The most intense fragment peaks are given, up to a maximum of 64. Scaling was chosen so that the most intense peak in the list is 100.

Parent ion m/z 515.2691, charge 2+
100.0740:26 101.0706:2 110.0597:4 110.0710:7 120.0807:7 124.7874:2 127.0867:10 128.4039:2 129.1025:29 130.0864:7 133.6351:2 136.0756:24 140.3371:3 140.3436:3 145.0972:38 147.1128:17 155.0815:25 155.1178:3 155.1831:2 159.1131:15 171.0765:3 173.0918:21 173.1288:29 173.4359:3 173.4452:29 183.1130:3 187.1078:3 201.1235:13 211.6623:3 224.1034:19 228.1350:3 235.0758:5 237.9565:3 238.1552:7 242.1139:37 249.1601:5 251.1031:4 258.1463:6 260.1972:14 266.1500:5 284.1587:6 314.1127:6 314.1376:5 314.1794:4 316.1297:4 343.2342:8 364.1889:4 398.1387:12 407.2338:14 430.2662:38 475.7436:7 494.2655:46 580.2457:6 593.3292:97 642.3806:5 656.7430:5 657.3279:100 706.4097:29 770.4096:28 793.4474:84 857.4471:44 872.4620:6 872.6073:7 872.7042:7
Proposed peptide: ATSLYSM(ox)IK (very high)
Molecular formula: C45H76N10O15S
Precursor mass error: +2.3 ppm
Intensity explained: 76%
Cleavages seen: 7 of 8
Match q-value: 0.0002
Protein match: Annexin A5 (ANXA5, P08758)
Location: 293-301
Species: Homo sapiens
Fragment annotation: y5 = 657.3279, y5-64 = 593.3292, y7-64 = 793.4474, y4 = 494.2655, y7 = 857.4471, y4-64 = 430.2662, a2 = 145.0972, b3-18 = 242.1139, y1-18 = 129.1025, SL-28 internal = 173.1288, y6-64 = 706.4097, y6 = 770.4096, b2-18 = 155.0815, imm(Y) = 136.0756, b2 = 173.0918, y1 = 147.1128, y3 = 407.2338, y2 = 260.1972, SL internal = 201.1235, YSM(ox) internal = 398.1387, y3-64 = 343.2342, y1-17 = 130.0864, SM(ox) internal = 235.0758, YS internal = 251.1031, SLY internal = 364.1889, SL-18 internal = 183.1130

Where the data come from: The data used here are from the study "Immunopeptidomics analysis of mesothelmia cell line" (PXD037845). Sample origin: Homo sapiens. The peptides were analyzed without enzymatic digestion. Source instrument: Orbitrap Fusion.